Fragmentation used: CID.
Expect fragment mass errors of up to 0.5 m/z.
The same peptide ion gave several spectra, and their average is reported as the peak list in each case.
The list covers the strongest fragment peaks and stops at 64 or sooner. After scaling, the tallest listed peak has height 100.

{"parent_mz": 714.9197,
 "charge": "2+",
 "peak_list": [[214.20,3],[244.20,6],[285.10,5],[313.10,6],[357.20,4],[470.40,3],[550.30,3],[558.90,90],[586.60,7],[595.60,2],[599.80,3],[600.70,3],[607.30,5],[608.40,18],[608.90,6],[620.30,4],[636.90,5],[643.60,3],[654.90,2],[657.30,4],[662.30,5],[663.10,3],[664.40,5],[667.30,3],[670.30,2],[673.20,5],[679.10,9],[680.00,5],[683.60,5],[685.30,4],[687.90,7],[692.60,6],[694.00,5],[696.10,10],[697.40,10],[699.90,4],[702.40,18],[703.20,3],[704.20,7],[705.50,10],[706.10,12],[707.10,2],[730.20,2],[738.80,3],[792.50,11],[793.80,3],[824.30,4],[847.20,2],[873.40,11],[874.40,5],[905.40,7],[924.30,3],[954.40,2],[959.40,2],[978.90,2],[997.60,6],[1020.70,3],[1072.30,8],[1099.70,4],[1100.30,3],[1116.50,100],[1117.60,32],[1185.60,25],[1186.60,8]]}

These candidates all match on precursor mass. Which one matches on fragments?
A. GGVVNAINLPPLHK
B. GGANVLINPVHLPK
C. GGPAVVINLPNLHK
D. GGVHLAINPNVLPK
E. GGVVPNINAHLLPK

Candidate E. b and y ions with a match: 6 for A, 4 for B, 2 for C, 7 for D and 15 for E.

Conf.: confident
Assigned peaks:
m/z 244.20: y2
m/z 357.20: y3
m/z 470.40: y4
m/z 607.30: y5
m/z 792.50: y7
m/z 905.40: y8
m/z 1116.50: y10
m/z 558.90: y10++
m/z 608.40: y11++
m/z 214.20: b3
m/z 313.10: b4
m/z 959.40: b10
m/z 1072.30: b11
m/z 1185.60: b12
m/z 620.30: b7-NH3
m/z 285.10: a4
m/z 706.10: prec-H2O++
m/z 1117.60: y10 13C
m/z 1186.60: b12 13C